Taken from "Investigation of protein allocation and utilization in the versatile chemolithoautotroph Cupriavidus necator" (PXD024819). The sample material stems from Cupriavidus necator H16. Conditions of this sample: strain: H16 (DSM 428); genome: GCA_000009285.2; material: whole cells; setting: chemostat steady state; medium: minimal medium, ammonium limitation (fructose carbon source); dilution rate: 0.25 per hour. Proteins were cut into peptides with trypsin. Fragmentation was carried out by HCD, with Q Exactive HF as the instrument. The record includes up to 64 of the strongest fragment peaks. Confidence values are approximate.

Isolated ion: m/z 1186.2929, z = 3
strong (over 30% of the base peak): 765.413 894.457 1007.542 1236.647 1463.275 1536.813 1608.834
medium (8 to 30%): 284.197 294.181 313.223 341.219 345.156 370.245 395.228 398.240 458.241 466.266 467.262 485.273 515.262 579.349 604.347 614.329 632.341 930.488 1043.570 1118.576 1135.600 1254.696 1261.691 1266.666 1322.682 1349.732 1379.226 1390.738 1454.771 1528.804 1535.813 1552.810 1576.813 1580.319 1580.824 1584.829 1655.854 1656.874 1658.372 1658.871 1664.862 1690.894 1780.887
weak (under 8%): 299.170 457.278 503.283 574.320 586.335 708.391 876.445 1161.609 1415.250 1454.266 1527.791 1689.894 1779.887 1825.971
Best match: AGIVGSFPALNARPAELLDEWLTQIEGELATFK (prob. 0.99)
PTMs: none; Chemical formula: C163H254N40O49; Matched intensity: 79%; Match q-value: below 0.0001; Source protein: Nitronate monooxygenase (nppD, Q0KEX7); Protein positions: 38-70; Residues whose order the peaks leave open: A1-I3, P8-A9, N11-R13, P14-L18, F32-K33
Matched peaks:
mz,ion
294.181,y(2) +FK
395.228,y(3) +T
466.266,y(4) +A
579.349,y(5) +L
708.391,y(6) +E
765.413,y(7) +G
894.457,y(8) +E
1007.542,y(9) +I
1135.600,y(10) +Q
1236.647,y(11) +T
1349.732,y(12) +L
1535.813,y(13) +W
1664.862,y(14) +E
1779.887,y(15) +D
1322.682,y(23)²⁺
1379.226,y(24)²⁺ +L
1463.275,y(26)²⁺ +PA
1536.813,y(27)²⁺ +F
1580.319,y(28)²⁺ +S
1608.834,y(29)²⁺ +G
1658.372,y(30)²⁺ +V
341.219,b(4)
398.240,b(5) +G
485.273,b(6) +S
632.341,b(7) +F
1254.696,b(13)
876.445,y(8)-H2O
1118.576,y(10)-NH3
1454.266,y(26)-H2O²⁺
1454.771,y(26)-NH3²⁺
1527.791,y(27)-H2O²⁺
467.262,b(6)-H2O
614.329,b(7)-H2O
1266.666,b(24)-H2O²⁺
313.223,a(4)
370.245,a(5)
457.278,a(6)
604.347,a(7)
299.170,int. ALN
1580.824,y(28)²⁺ iso1
1658.871,y(30)²⁺ iso1
1780.887,y(15) iso1